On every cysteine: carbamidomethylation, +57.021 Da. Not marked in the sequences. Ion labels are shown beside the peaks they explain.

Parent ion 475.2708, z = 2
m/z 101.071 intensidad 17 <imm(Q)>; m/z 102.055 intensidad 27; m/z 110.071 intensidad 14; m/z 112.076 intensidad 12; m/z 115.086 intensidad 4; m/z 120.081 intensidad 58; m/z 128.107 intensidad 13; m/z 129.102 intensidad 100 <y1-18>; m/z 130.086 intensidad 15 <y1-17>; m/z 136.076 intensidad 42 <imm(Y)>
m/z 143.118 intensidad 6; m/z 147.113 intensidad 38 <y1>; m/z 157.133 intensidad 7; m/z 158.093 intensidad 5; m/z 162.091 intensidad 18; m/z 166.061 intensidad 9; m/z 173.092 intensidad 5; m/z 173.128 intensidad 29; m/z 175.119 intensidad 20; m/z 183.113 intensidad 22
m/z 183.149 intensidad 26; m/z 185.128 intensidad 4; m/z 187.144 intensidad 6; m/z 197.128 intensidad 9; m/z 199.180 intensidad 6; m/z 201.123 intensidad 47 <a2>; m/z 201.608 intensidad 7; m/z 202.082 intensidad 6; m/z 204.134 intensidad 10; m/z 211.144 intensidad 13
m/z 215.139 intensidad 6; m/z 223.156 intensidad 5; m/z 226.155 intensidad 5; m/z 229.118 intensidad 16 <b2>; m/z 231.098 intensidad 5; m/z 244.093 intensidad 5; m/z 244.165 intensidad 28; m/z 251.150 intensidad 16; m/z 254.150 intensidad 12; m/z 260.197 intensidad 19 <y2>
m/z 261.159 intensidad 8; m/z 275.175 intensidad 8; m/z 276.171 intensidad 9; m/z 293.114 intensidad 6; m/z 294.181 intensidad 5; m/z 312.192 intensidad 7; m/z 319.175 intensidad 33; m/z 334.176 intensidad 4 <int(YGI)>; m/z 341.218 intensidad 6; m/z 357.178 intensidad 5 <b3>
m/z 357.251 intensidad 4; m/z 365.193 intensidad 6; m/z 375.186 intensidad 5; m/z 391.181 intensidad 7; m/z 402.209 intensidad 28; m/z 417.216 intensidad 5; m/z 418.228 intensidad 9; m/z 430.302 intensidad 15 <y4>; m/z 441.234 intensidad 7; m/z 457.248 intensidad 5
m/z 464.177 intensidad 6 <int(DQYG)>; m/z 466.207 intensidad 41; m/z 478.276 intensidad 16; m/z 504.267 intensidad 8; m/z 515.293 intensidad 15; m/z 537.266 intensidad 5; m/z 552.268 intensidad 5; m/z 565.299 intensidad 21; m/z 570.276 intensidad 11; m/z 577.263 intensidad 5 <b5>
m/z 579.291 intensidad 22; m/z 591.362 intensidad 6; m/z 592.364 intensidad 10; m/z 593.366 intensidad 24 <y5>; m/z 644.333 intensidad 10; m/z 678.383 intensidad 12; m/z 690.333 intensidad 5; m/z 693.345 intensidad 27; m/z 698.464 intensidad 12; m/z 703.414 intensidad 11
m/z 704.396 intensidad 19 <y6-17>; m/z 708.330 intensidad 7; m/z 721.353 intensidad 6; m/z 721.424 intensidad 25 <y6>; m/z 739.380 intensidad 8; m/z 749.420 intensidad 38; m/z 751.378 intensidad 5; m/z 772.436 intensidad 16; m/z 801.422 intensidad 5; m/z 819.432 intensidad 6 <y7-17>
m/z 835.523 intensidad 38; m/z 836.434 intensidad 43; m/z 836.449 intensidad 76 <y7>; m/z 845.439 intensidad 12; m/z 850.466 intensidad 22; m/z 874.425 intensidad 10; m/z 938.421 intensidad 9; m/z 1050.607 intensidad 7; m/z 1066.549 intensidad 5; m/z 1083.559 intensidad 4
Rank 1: LDQYGILK - very strong, 99%
Calculated monoisotopic mass: 948.5280 Da | Explained intensity: 31% | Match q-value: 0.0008

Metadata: Sample source (organism): Nicotiana benthamiana. Sample details: material: leaf nuclear fractions and isolated Cajal bodies; extract: fluorescence-activated sorted nuclei and particles, crosslink reversed; method: label-free, Orbitrap Exploris 480, top20 HCD; pooled peak list. Digestion of the proteins employed trypsin. Processing: isotope clusters collapsed and converted to charge 1; other peaks left as measured.